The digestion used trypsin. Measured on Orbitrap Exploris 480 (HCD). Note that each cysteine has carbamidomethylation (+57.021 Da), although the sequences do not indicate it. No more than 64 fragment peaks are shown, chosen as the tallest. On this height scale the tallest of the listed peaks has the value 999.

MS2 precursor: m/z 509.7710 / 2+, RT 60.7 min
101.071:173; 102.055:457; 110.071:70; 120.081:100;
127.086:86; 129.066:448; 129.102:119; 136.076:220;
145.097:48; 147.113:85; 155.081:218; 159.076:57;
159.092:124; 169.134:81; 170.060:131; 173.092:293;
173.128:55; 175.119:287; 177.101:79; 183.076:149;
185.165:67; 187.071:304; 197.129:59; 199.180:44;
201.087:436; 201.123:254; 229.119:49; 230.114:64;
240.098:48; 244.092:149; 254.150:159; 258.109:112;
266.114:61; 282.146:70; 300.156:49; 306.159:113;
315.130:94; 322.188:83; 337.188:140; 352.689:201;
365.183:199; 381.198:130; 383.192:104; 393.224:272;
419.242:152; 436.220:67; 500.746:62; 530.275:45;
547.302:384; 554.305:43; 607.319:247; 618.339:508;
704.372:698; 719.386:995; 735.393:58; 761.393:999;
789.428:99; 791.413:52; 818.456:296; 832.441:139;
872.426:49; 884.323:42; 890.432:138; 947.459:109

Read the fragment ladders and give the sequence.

Precursor m/z = 509.7710, charge = 2+, neutral mass = 1017.527 Da.

y-ion series, C-terminus onward, starting at 19.018 (water plus a proton):
y1 175.119: +156.101 = R
y2 306.159: +131.040 = M
y3 419.242: +113.083 = L/I
y4 547.302: +128.060 = Q
y5 618.339: +71.037 = A
y6 719.386: +101.047 = T
y7 818.456: +99.070 = V
From the final y ion to the full peptide (MH+): 200.08 = a gap (could be A + E, in either order)

In the b series, reading runs from the N-terminus and begins at a proton (1.007):
b2 201.087: +200.080 = a gap (could be A + E, in either order)
b3 300.156: +99.069 = V

The steps fix [200.080 Da]VTAQLMR, where a mass stands for residues that they leave open. Leu and Ile weigh the same, so both are written L.

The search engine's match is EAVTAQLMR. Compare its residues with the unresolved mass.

200.080: EA, 200.080 by calculation
The peptide's calculated mass is 1017.528 Da.

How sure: near certain, 99%
Matched peaks: 101.071 imm(Q), 102.055 a1, 173.092 a2, 175.119 y1, 183.076 b2-H2O, 201.087 b2, 282.146 b3-H2O, 300.156 b3, 306.159 y2, 383.192 b4-H2O, 419.242 y3, 530.275 y4-NH3, 547.302 y4, 618.339 y5, 719.386 y6, 818.456 y7
Looks chimeric with: AGEGPVDAFR (2+), giving 129.066 b2, 258.109 b3, 315.130 b4, 322.188 y2, 393.224 y3, 607.319 y5, 704.372 y6, 761.393 y7, 890.432 y8, 947.459 y9